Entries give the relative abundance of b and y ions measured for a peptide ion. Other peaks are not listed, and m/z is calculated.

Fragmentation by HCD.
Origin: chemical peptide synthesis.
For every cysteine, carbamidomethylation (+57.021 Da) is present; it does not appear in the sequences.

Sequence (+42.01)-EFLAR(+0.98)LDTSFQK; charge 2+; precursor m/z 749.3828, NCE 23
(147.113;200) y1
(275.171;120) y2
(319.129;969) b2
(422.240;130) y3
(432.213;999) b3
(498.261;60) y8^2+
(503.250;759) b4
(509.272;230) y4
(533.780;60) y9^2+
(590.322;180) y10^2+
(610.320;210) y5
(660.335;110) b5
(663.856;240) y11^2+
(725.346;649) y6
(773.419;50) b6
(838.430;829) y7
(989.494;50) b8
(995.516;410) y8
(1066.553;539) y9
(1179.637;60) y10

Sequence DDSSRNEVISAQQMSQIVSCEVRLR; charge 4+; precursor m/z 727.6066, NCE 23
(175.119;53) y1
(231.061;53) b2
(402.660;146) b7^2+
(452.194;440) b8^2+
(460.243;40) y7^2+
(508.736;280) b9^2+
(509.777;53) y8^2+
(535.945;67) y13^3+
(552.252;266) b10^2+
(566.319;53) y9^2+
(578.631;240) y14^3+
(587.770;107) b11^2+
(602.310;107) y15^3+
(630.348;80) y10^2+
(631.321;333) y16^3+
(651.800;146) b12^2+
(669.015;266) y17^3+
(673.864;573) y11^2+
(715.829;280) b13^2+
(739.384;853) y12^2+
(781.349;93) b14^2+
(803.414;839) y13^2+
(804.312;120) b7
(867.443;839) y14^2+
(893.122;107) y23^3+
(902.961;413) y15^2+
(946.477;999) y16^2+
(1003.020;320) y17^2+
(1016.464;293) b9
(1103.496;80) b10
(1174.533;40) b11

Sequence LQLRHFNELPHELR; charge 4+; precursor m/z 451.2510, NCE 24
(242.150;148) b2
(288.203;111) y2
(324.701;74) b5^2+
(326.182;222) y5^2+
(382.724;74) y6^2+
(385.537;74) y9^3+
(398.235;37) b6^2+
(417.246;259) y3
(447.246;185) y7^2+
(462.586;74) b11^3+
(483.257;74) y11^3+
(504.267;148) y8^2+
(519.778;296) b8^2+
(520.951;999) y12^3+
(554.305;148) y4
(563.638;629) y13^3+
(576.320;185) b9^2+
(577.801;74) y9^2+
(624.846;74) b10^2+
(648.394;111) b5
(651.357;481) y5

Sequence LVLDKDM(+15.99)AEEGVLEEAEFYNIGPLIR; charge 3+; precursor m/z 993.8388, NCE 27
(175.119;150) y1
(213.160;120) b2
(288.203;50) y2
(326.244;30) b3
(441.271;30) b4
(498.340;769) y4
(516.258;10) b9^2+
(555.361;999) y5
(569.366;20) b5
(580.779;10) b10^2+
(609.290;190) b11^2+
(658.824;160) b12^2+
(668.445;210) y6
(684.393;30) b6
(715.366;70) b13^2+
(779.887;100) b14^2+
(782.488;410) y7
(831.428;50) b7
(832.438;30) y14^2+
(844.408;140) b15^2+
(879.927;80) b16^2+
(902.465;50) b8
(944.448;110) b17^2+
(945.552;490) y8
(1017.982;30) b18^2+
(1031.508;70) b9
(1092.620;370) y9
(1099.514;20) b19^2+
(1160.550;80) b10
(1213.078;100) b21^2+
(1217.572;110) b11
(1221.663;290) y10
(1241.588;10) b22^2+
(1292.700;190) y11
(1316.640;210) b12
(1384.178;20) y24^2+
(1421.742;110) y12
(1429.724;90) b13
(1550.785;80) y13
(1558.767;40) b14
(1663.869;40) y14
(1687.809;20) b15
(1758.847;10) b16
(1887.889;20) b17

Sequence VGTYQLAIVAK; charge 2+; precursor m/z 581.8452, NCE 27
(147.113;160) y1
(157.097;240) b2
(218.150;360) y2
(258.145;360) b3
(317.218;330) y3
(371.745;50) y7^2+
(421.208;60) b4
(430.302;220) y4
(453.276;240) y8^2+
(501.340;420) y5
(503.800;230) y9^2+
(532.311;50) y10^2+
(549.267;70) b5
(614.424;759) y6
(662.351;50) b6
(733.388;80) b7
(742.482;999) y7
(846.472;90) b8
(905.545;659) y8
(945.540;40) b9
(1006.593;250) y9
(1016.578;20) b10
(1063.615;619) y10

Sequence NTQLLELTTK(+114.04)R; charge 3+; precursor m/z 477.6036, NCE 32
(175.119;120) y1
(216.098;130) b2
(259.656;40) y3^2+
(310.180;60) y4^2+
(344.156;130) b3
(366.722;40) y5^2+
(417.257;160) y2
(431.243;20) y6^2+
(457.241;190) b4
(487.785;20) y7^2+
(518.305;649) y3
(570.325;80) b5
(619.352;999) y4
(658.880;10) y10^2+
(699.367;50) b6
(732.436;500) y5
(861.479;330) y6
(974.563;180) y7
(1087.647;30) y8

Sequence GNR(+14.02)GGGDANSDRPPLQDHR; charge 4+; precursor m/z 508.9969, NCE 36
(156.593;20) y2^2+
(172.072;20) b2
(175.119;170) y1
(312.178;999) y2
(314.644;40) b7^2+
(342.188;40) b3
(350.162;30) b8^2+
(391.178;50) b12^3+
(399.210;30) b4
(427.205;70) y3
(431.730;50) y7^2+
(456.231;60) b5
(509.781;110) y8^2+
(513.253;110) b6
(555.263;150) y4
(567.294;70) y9^2+
(586.264;150) b12^2+
(610.810;270) y10^2+
(628.280;599) b7
(634.790;30) b13^2+
(659.320;110) y18^3+
(667.832;200) y11^2+
(668.347;110) y5
(699.317;140) b8
(703.350;30) y12^2+
(739.858;30) b15^2+
(765.400;30) y6
(813.360;30) b9
(862.453;110) y7

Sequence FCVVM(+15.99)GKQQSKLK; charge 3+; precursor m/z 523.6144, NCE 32
(147.113;150) y1
(260.197;160) y2
(308.106;579) b2
(388.292;30) y3
(407.175;110) b3
(430.272;20) y7^2+
(458.782;90) y8^2+
(475.324;80) y4
(532.300;400) y9^2+
(581.834;619) y10^2+
(603.382;70) y5
(631.368;999) y11^2+
(711.384;609) y12^2+
(731.441;100) y6
(859.536;20) y7
(916.557;150) y8
(1063.593;70) y9
(1162.661;30) y10

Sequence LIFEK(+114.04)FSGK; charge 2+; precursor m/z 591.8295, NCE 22
(147.113;30) y1
(204.134;60) y2
(227.175;400) b2
(291.166;50) y3
(374.244;50) b3
(438.235;70) y4
(478.745;549) y7^2+
(503.286;30) b4
(535.287;110) y8^2+
(680.373;110) y5
(745.424;50) b5
(809.415;150) y6
(892.493;50) b6
(956.484;999) y7
(979.525;60) b7
(1036.546;30) b8
(1069.568;40) y8

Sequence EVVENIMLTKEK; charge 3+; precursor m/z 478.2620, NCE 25
(147.113;80) y1
(229.118;180) b2
(276.155;30) y2
(309.695;30) y5^2+
(328.187;10) b3
(375.215;50) y6^2+
(404.250;30) y3
(431.757;60) y7^2+
(488.778;390) y8^2+
(505.298;130) y4
(553.300;959) y9^2+
(602.834;999) y10^2+
(618.382;190) y5
(652.368;30) y11^2+
(684.356;20) b6
(749.423;270) y6
(862.507;60) y7
(976.550;60) y8

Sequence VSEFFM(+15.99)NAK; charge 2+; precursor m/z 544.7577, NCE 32
(147.113;130) y1
(187.108;869) b2
(218.150;110) y2
(313.652;180) y5^2+
(316.150;130) b3
(332.193;460) y3
(387.186;240) y6^2+
(463.219;40) b4
(479.228;579) y4
(495.223;30) y8^2+
(626.297;979) y5
(757.323;20) b6
(773.365;999) y6
(902.408;549) y7
(989.440;869) y8